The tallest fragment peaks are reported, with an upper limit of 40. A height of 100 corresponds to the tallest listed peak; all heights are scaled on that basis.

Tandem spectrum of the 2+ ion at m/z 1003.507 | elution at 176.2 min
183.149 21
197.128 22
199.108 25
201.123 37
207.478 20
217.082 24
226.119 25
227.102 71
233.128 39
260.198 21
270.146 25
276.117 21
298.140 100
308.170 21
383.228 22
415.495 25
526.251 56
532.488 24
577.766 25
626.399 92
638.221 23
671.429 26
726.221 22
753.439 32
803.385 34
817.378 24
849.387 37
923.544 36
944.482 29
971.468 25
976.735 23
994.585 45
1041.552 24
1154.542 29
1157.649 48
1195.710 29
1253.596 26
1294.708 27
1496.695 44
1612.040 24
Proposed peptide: PEAIDWHYAAVWGHLLK
Confidence: 90%
Could also be: -
Mods: none
Explained intensity: 50%
Cleavages seen: 12 of 16
Species: Chlorobaculum tepidum
Precursor neutral mass: 2004.999 Da
Order taken from the database: P1-E2, I4-D5, W12-G13, L16-K17
Marked peaks: y2 (260.20), y6 (753.44), y8 (923.54), y9 (994.59), y10 (1157.65), y11 (1294.71), b2 (227.10), b3 (298.14), b5 (526.25), b7 (849.39), b10++ (577.77), b11 (1253.60), b13 (1496.70), b14++ (817.38), a2 (199.11), a3 (270.15), internal GHL (308.17)

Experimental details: The specimen is from Chlorobaculum tepidum TLS. Sample details: material: whole cell lysate; time: 40 hours post incubation. Digestion was done with trypsin. Dissociation method: HCD.